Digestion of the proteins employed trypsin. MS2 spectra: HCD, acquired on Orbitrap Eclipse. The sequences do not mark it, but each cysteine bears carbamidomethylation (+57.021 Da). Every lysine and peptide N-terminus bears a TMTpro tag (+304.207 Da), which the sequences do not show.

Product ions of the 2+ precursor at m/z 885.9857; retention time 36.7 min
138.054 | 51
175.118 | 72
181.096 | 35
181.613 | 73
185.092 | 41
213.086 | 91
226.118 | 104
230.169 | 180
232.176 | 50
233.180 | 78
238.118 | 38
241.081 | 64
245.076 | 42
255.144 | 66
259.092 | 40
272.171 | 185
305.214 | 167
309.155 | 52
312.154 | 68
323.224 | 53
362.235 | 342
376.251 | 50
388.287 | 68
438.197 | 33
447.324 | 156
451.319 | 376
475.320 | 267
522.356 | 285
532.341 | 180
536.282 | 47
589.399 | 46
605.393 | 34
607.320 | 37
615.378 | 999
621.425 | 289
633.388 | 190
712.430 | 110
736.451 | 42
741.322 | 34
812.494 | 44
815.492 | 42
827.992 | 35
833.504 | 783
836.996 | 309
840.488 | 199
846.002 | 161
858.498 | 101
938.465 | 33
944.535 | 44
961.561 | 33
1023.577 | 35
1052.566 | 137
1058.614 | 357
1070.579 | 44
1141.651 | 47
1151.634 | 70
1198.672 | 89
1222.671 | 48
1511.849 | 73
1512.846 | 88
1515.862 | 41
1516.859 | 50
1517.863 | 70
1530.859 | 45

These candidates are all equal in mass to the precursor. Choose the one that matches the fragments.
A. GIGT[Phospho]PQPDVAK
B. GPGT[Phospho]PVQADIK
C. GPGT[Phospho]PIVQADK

A.

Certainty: very strong
Annotated peaks: 185.092 internal PD-CO; 213.086 internal PD; 226.118 internal PQ; 305.214 tag ion; 312.154 internal PDV; 362.235 b1; 438.197 internal PQPD; 447.324 a2; 451.319 y1; 475.320 b2; 522.356 y2; 532.341 b3; 615.378 b4-H3PO4; 621.425 y3; 712.430 b5-H3PO4; 736.451 y4; 815.492 y5-H2O; 833.504 y5; 836.996 prec-H3PO4 2+; 840.488 b6-H3PO4; 938.465 b6; 944.535 y6-NH3; 961.561 y6; 1052.566 b8-H3PO4; 1058.614 y7; 1141.651 y8-H3PO4; 1151.634 b9-H3PO4; 1198.672 y9-H3PO4; 1222.671 b10-H3PO4